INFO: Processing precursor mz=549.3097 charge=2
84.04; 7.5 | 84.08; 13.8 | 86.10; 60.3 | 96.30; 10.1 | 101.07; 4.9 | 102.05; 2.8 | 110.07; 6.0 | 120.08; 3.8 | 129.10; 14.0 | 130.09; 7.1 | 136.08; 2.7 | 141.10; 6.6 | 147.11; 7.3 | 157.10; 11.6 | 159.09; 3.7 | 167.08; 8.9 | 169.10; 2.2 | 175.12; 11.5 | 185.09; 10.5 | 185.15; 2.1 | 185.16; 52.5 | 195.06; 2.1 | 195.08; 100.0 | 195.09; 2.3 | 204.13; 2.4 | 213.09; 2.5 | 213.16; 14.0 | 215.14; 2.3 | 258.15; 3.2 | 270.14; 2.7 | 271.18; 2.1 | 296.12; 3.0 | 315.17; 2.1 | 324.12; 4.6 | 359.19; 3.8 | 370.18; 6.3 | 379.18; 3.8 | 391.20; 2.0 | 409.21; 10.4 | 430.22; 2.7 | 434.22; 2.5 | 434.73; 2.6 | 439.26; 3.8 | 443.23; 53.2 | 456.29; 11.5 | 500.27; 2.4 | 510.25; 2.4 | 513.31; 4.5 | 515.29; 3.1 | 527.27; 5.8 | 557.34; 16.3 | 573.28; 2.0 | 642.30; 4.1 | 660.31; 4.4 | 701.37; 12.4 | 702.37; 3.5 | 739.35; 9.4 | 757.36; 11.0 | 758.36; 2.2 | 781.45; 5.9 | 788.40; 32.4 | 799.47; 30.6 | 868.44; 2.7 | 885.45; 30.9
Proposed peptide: VLPSWRPDK (near certain)
Formula: C51H80N14O13
Share of listed intensity explained: 54%
Bonds covered: 6 of 8
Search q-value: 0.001
Protein: Uronate isomerase (uxaC, Q8XAI7)
Position in protein: 180-188
Protein's organism: Escherichia coli
Observed mass: 1096.605 Da
Annotation:
y(1): 147.11
y(3): 359.19
y(4): 515.29
y(5): 701.37
y(6): 788.40
y(7): 885.45
y(7)^2: 443.23
b(2): 213.16
y(1)-H2O: 129.10
y(1)-NH3: 130.09
y(7)-H2O^2: 434.22
a(2): 185.16
int(PS-CO): 157.10
int(PS-H2O): 167.08
int(PS): 185.09
int(PD): 213.09
int(SWR): 430.22
int(PSWR): 527.27
int(PSWRPD): 739.35
Imm-K-NH3: 84.08
Imm-L/I: 86.10
Imm-W: 159.09
y(7)-H2O^2+i: 434.73

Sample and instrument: Material from Escherichia coli was analysed. Proteins were proteolysed with trypsin. Fragmentation by HCD; spectra measured on Q Exactive.